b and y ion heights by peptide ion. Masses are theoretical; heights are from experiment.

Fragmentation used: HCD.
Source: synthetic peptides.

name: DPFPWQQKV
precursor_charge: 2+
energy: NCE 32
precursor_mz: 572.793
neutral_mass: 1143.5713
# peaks
(118.09 m/z, 2) y1
(213.09 m/z, 57) b2
(246.18 m/z, 14) y2
(360.16 m/z, 21) b3
(374.24 m/z, 7) y3
(393.22 m/z, 23) y6^2+
(457.21 m/z, 4) b4
(466.75 m/z, 7) y7^2+
(502.30 m/z, 10) y4
(515.28 m/z, 3) y8^2+
(643.29 m/z, 2) b5
(688.38 m/z, 15) y5
(771.35 m/z, 2) b6
(785.43 m/z, 100) y6
(932.50 m/z, 19) y7

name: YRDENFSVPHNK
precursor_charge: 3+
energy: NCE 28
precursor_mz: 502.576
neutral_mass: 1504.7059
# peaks
(147.11 m/z, 1) y1
(248.14 m/z, 23) y4^2+
(261.16 m/z, 12) y2
(297.67 m/z, 3) y5^2+
(339.65 m/z, 5) b5^2+
(341.19 m/z, 1) y6^2+
(398.21 m/z, 10) y3
(413.18 m/z, 5) b6^2+
(414.72 m/z, 3) y7^2+
(435.20 m/z, 2) b3
(456.70 m/z, 7) b7^2+
(495.27 m/z, 100) y4
(564.24 m/z, 6) b4
(594.34 m/z, 13) y5
(623.29 m/z, 1) b10^2+
(671.83 m/z, 1) y11^2+
(678.28 m/z, 36) b5
(680.31 m/z, 2) b11^2+
(681.37 m/z, 20) y6
(825.35 m/z, 12) b6
(828.44 m/z, 2) y7
(912.38 m/z, 19) b7
(1011.45 m/z, 8) b8

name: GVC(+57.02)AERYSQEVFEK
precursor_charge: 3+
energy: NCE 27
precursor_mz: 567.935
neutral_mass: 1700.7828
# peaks
(147.11 m/z, 3) y1
(157.10 m/z, 8) b2
(276.16 m/z, 2) y2
(317.13 m/z, 5) b3
(423.22 m/z, 4) y3
(522.29 m/z, 3) y4
(593.30 m/z, 3) y9^2+
(651.33 m/z, 3) y5
(657.82 m/z, 11) y10^2+
(693.34 m/z, 33) y11^2+
(773.35 m/z, 100) y12^2+
(779.39 m/z, 2) y6